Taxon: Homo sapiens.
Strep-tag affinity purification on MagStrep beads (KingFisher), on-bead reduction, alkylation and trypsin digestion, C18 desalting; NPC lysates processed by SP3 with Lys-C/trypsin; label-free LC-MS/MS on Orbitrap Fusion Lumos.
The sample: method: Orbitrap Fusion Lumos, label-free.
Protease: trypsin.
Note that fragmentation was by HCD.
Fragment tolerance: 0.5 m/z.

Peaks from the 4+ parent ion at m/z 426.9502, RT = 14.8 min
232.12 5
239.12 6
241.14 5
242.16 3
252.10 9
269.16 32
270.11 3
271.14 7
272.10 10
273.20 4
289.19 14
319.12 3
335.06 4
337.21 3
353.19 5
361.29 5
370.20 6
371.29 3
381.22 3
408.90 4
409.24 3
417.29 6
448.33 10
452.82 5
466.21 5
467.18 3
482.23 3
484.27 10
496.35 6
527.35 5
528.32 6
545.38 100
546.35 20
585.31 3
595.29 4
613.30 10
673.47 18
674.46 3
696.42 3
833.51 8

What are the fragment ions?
{"361.29": "y3", "448.33": "y4", "545.38": "y5", "673.47": "y6", "833.51": "y7", "417.29": "y7^2+", "452.82": "y8^2+", "496.35": "y9^2+", "269.16": "b2", "370.20": "b3", "484.27": "b5", "613.30": "b6", "527.35": "y5-18", "528.32": "y5-17", "252.10": "b2-17", "409.24": "b4-18", "466.21": "b5-18", "595.29": "b6-18", "696.42": "b7-18", "241.14": "a2", "585.31": "a6", "546.35": "y5 isotope", "674.46": "y6 isotope"}

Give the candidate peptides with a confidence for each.
1) MHTGGETSAC[+57.0215]KPSSVR (0.99)

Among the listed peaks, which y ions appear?
y3, y4, y5, y6, y7, y8 and y9.

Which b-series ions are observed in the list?
b2, b3, b5 and b6.

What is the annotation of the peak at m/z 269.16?
The peak at m/z 269.16 belongs to b2, i.e. the first 2 residues (MH), charge 1+.